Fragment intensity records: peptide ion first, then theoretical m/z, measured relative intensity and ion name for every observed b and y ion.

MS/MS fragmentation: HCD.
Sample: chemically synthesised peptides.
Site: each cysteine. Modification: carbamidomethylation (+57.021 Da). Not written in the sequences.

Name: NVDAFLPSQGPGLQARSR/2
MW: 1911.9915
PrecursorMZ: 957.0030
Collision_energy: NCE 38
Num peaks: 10
175.119 59 y1
214.119 65 b2
329.146 100 b3
400.183 88 b4
535.297 27 y10 2+
547.251 25 b5
627.339 63 y12 2+
792.934 82 y15 2+
941.528 21 y9
1253.671 66 y12

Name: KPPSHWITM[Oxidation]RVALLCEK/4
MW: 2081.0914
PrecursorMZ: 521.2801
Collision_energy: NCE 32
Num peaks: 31
147.113 18 y1
226.155 4 b2
274.153 4 b5 2+
276.155 4 y2
367.193 5 b6 2+
367.199 5 y6 2+
410.240 2 b4
436.186 7 y3
511.950 1 b13 3+
512.607 1 y12 3+
547.299 14 b5
549.270 5 y4
558.294 9 y13 3+
568.302 4 y9 2+
618.826 22 y10 2+
619.655 38 y15 3+
646.003 7 b16 3+
652.006 100 y16 3+
662.354 4 y5
675.361 23 b11 2+
675.368 23 y11 2+
710.880 1 b12 2+
733.378 7 b6
733.391 7 y6
767.422 4 b13 2+
768.407 16 y12 2+
823.964 1 b14 2+
832.460 3 y7
836.937 2 y13 2+
880.453 4 y14 2+
928.979 5 y15 2+

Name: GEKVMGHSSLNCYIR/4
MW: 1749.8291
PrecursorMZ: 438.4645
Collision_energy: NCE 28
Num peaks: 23
144.605 1 y2 2+
175.119 32 y1
187.071 5 b2
288.203 100 y2
306.152 6 y4 2+
315.166 3 b3
363.174 1 y5 2+
370.181 6 b7 2+
380.854 2 b11 3+
413.697 4 b8 2+
451.266 45 y3
457.213 10 b9 2+
513.755 15 b10 2+
526.246 3 b14 3+
545.275 5 b5
570.777 25 b11 2+
611.297 19 y4
650.792 5 b12 2+
669.308 2 y11 2+
725.340 1 y5
739.356 3 b7
826.388 3 b8
913.420 1 b9

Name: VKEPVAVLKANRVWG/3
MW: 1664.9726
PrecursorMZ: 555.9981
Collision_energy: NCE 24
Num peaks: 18
228.171 20 b2
262.119 1 y2
357.213 15 b3
415.735 4 y7 2+
472.277 3 y8 2+
518.332 2 b10 2+
557.330 3 y10 2+
631.331 3 y5
655.391 58 y12 2+
702.368 10 y6
702.938 2 b13 2+
719.912 100 y13 2+
723.440 3 b7
783.959 11 y14 2+
830.463 6 y7
836.524 2 b8
943.547 3 y8
1042.616 2 y9

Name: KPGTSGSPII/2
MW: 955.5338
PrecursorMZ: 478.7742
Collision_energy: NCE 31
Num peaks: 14
132.102 36 y1
226.155 5 b2
245.186 2 y2
283.176 1 b3
308.158 3 b7 2+
342.239 3 y3
356.685 22 b8 2+
384.224 1 b4
413.227 1 b9 2+
471.256 1 b5
528.278 3 b6
615.310 100 b7
712.362 5 b8
825.446 51 b9